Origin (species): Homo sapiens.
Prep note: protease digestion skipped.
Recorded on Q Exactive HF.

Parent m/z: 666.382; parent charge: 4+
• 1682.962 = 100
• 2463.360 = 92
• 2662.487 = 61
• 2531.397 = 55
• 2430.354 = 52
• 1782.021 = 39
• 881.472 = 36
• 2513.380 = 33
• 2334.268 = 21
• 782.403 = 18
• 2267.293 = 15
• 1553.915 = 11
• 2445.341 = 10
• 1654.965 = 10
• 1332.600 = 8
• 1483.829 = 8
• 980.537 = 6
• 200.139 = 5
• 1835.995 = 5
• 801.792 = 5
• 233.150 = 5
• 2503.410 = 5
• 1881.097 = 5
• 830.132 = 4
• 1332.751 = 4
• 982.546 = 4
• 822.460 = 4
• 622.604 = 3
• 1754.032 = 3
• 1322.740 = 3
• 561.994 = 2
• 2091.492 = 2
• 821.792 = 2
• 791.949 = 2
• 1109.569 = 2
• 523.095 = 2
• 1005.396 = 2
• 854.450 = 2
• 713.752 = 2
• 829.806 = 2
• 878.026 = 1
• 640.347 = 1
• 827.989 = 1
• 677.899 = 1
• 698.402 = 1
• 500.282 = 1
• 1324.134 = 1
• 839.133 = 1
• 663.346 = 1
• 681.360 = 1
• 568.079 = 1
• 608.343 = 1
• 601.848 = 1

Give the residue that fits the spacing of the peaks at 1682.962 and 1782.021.
For a gap of 99.059, the match is valine (V), with residue mass 99.068.

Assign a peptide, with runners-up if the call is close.
- AKKGGEKKKGRSAINEVVTREYTI (confident)

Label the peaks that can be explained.
1682.962	b16+
2463.360	y22+
2662.487	prec+
2531.397	b23+
2430.354	b22+
1782.021	b17+
881.472	y7+
2513.380	b23-H2O+
782.403	y6+
2267.293	b21+
1553.915	b15+
2445.341	y22-H2O+
1654.965	a16+
980.537	y8+
200.139	b2+
1835.995	y16+
233.150	y2+
2503.410	a23+
1881.097	b18+
982.546	y17++
1754.032	a17+
821.792	y22+++
1109.569	y9+
854.450	y15++
663.346	y5-H2O+
681.360	y5+

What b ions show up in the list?
b2, b15, b16, b17, b18, b21, b22 and b23.

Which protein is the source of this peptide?
Large ribosomal subunit protein eL31 (RPL31, P62899), residues 4 to 27.

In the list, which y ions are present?
y2, y5, y6, y7, y8, y9, y15, y16, y17 and y22.